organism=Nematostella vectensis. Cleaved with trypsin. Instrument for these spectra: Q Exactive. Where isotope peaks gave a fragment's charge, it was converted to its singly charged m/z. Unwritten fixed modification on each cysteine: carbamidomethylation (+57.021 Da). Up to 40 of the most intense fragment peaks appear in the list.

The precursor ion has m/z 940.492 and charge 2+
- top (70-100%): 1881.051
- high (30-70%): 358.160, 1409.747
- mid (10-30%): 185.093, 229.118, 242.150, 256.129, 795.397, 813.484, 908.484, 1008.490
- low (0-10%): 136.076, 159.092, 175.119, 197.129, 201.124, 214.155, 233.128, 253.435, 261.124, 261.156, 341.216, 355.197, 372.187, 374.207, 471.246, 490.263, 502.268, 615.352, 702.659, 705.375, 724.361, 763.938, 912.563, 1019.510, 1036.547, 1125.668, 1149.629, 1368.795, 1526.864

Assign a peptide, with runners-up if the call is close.
LDELPYLQIASFTQNK
Conf.: 99%

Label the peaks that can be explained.
y12 at 1409.747; b3 at 358.160; b2 at 229.118; y7 at 795.397; internal LQ at 242.150; y8 at 908.484; y6 at 724.361; y12^2 at 705.375; y9 at 1036.547; y10 at 1149.629; internal PY-CO at 233.128; internal LQ-CO at 214.155; a2 at 201.124; internal LPY at 374.207; internal PY at 261.124; internal PYLQ at 502.268; Imm-Y at 136.076; y9-NH3 at 1019.510; y2 at 261.156; b4 at 471.246; y4 at 490.263; internal PYLQI at 615.352; y3-NH3 at 372.187

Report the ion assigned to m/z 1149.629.
Peak at m/z 1149.629, assigned y10: the last 10 residues (LQIASFTQNK), charge 1+.

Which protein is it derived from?
Leucine-rich repeat-containing protein 23 (NEMVEDRAFT_v1g237728, A7REV6), residues 116 to 131.

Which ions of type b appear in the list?
b2, b3 and b4.